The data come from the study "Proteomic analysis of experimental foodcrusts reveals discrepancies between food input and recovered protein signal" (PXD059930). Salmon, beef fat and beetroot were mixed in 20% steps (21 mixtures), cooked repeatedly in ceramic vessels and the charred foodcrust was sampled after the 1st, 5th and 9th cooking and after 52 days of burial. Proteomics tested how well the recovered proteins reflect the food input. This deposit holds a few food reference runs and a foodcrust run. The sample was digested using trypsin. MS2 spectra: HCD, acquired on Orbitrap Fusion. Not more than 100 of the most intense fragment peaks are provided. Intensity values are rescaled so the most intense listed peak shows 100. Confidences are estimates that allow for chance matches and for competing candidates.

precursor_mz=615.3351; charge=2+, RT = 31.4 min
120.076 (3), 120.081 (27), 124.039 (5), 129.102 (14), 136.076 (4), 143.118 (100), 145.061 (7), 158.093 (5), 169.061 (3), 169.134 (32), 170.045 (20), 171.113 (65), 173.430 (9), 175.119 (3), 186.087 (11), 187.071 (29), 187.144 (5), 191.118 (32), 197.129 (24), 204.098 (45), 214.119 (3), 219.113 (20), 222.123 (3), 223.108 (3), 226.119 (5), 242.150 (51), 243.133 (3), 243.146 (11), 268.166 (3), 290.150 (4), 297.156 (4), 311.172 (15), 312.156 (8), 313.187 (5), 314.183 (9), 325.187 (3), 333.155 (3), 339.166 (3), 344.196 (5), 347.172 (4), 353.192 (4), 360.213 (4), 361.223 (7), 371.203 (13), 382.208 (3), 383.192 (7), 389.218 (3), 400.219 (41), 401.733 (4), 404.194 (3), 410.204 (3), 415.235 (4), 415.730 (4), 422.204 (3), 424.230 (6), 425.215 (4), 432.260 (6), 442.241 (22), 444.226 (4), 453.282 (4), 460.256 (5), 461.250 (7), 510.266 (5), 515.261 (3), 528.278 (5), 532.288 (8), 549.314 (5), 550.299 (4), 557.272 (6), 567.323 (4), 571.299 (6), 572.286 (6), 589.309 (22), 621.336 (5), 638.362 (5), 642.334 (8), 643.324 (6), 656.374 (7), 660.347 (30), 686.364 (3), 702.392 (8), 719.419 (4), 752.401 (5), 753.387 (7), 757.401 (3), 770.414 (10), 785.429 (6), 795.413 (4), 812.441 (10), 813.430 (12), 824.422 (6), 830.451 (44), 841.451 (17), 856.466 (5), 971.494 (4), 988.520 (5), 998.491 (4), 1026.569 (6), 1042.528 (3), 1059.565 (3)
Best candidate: GIAFANKQPVNA
Posterior probability: 99%
Alternative assignments: n/a
Modified residues: none; Chemical formula: C55H88N16O16; Precursor error: -0.6 ppm; Share of listed intensity explained: 72%; Organism: Beta vulgaris; Order taken from the database: G1-I2, P9-V10, N11-A12
Peak labels: immonium F (120.08) | a2 (143.12) | int. PV-CO (169.13) | b2 (171.11) | y2-H2O (186.09) | y2-NH3 (187.07) | int. AF-CO (191.12) | int. PV (197.13) | y2 (204.10) | int. VN (214.12) | int. AF (219.11) | int. QP (226.12) | b3 (242.15) | int. NK (243.15) | int. AFA (290.15) | int. PVN (311.17) | int. ANK (314.18) | int. QPV (325.19) | int. FAN (333.16) | a4 (361.22) | b4-H2O (371.20) | y4-H2O (382.21) | y4-NH3 (383.19) | b4 (389.22) | y4 (400.22) | int. AFAN (404.19) | b8^2+ (415.73) | a5 (432.26) | b5-H2O (442.24) | int. KQPV (453.28) | b5 (460.26) | int. FANK (461.25) | y5 (528.28) | b6-NH3 (557.27) | y6 (656.37) | b7 (702.39) | y7-NH3 (753.39) | y7 (770.41) | b8-H2O (812.44) | b8-NH3 (813.43) | y8-NH3 (824.42) | b8 (830.45) | y8 (841.45) | y9-NH3 (971.49) | y9 (988.52) | b10 (1026.57) | y10-NH3 (1042.53) | y10 (1059.57)